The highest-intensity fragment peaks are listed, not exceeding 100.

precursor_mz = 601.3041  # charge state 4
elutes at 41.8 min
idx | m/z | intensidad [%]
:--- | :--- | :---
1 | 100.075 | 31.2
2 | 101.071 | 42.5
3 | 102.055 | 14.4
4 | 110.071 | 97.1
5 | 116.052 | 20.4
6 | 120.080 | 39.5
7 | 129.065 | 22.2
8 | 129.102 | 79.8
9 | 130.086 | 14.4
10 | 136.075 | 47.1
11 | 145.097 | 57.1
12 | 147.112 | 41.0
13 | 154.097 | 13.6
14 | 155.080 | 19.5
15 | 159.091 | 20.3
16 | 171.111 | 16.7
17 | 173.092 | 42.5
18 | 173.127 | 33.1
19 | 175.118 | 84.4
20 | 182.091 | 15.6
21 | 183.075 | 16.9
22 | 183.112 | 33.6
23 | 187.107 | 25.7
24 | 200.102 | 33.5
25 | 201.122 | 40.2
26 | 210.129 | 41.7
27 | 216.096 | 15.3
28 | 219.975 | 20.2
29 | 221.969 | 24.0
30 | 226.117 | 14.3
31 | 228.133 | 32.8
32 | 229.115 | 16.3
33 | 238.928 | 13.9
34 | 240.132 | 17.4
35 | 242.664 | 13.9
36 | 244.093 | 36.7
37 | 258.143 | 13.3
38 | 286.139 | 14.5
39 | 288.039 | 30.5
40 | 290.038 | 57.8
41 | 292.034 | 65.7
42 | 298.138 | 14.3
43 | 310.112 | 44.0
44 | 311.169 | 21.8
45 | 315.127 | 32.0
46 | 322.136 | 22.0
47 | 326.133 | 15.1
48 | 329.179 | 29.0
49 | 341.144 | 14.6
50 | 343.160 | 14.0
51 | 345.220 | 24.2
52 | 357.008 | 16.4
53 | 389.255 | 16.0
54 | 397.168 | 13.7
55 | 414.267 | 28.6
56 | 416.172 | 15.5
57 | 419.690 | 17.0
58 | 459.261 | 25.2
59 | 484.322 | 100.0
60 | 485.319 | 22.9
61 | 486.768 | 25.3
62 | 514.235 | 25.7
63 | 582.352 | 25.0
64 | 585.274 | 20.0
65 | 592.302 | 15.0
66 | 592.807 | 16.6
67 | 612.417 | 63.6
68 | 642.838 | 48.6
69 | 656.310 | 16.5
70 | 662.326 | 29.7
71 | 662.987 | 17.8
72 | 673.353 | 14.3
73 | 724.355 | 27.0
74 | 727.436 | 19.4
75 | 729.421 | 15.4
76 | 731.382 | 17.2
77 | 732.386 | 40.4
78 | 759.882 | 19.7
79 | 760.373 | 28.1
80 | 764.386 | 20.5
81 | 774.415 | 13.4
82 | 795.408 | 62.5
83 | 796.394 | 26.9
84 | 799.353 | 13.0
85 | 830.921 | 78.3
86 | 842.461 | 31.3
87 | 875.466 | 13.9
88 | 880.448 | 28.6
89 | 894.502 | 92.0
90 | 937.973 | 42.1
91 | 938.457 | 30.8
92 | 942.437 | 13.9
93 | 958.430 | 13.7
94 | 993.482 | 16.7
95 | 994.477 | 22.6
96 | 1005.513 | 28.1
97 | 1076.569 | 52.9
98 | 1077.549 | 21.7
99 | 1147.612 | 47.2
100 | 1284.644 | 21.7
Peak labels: y1 at 175.118; y4 at 484.322; y4++ at 242.664; y5 at 612.417; y6 at 727.436; y7 at 842.461; y8 at 1005.513; y9 at 1076.569; y10 at 1147.612; y11 at 1284.644; y11++ at 642.838; y13++ at 759.882; y14++ at 795.408; y15++ at 830.921; y16++ at 880.448; y17++ at 937.973; b2 at 129.065; b3 at 228.133; b4 at 329.179; y18-NH3++ at 993.482; b4-H2O at 311.169; b8-H2O at 724.355; b11-NH3 at 938.457; a2 at 101.071; int GVT-H2O at 240.132; int GVT at 258.143; int DVA at 286.139; int AQD at 315.127; int QDV at 343.160; int TAQD at 416.172; H immonium at 110.071; Y immonium at 136.075
Rank 1: AGVTAQDVAAAYHAAYDDKPLVR - 0.90
Mods: none | Molecular formula: C106H164N30O34 | Calculated mass: 2401.2026 Da | Share of listed intensity explained: 41% | Bond coverage: 17 of 22 | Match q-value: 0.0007

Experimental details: Protease: trypsin. The instrument in this experiment was Q Exactive HF-X.